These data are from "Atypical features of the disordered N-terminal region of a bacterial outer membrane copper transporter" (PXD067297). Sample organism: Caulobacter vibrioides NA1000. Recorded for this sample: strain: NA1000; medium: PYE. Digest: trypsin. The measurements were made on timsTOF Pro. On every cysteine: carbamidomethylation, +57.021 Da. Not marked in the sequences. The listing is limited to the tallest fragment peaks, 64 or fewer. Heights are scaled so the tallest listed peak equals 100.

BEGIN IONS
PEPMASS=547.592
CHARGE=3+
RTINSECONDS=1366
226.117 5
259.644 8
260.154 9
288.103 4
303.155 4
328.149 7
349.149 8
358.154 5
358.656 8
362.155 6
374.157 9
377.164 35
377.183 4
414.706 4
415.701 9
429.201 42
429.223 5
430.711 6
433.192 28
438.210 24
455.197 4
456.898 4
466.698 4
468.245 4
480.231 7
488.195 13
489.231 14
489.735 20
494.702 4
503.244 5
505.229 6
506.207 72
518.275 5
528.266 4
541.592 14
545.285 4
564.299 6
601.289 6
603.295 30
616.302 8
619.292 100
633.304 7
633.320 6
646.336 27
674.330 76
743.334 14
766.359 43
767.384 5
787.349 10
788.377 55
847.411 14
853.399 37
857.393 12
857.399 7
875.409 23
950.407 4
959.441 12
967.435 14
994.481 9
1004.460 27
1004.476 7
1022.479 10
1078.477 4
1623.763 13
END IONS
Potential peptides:
1. SHHALGANSFIEDKD (prob. 99%)
Molecular formula: C70H105N21O25 | Calculated mass: 1639.7590 Da | Bonds covered: 9 of 14 | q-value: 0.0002 | Protein match: Large ribosomal subunit protein bL32 (rpmF, B8GW65) | Protein's organism: Caulobacter vibrioides | Neutral mass: 1639.754 Da | Peptide ends: one end was not made by the enzyme | Residues whose order the peaks leave open: S1-H3, L5-G6, D13-D15
Peak assignments:
619.29 → y5
674.33 → b7
506.21 → y4
788.38 → b8
766.36 → y6
429.20 → b9-H2O++
853.40 → y7
377.16 → y3
603.30 → b6
433.19 → b4
646.34 → a7
438.21 → b9++
875.41 → b9
847.41 → a9
541.59 → parent-H2O+++
967.44 → y8
488.20 → y4-H2O
1022.48 → b10
994.48 → a10
349.15 → int. NSF
857.40 → b9-H2O
1004.48 → b10-H2O
362.16 → b3
601.29 → y5-H2O
505.23 → int. FIED
528.27 → b5-H2O
950.41 → y8-NH3
1078.48 → y10-NH3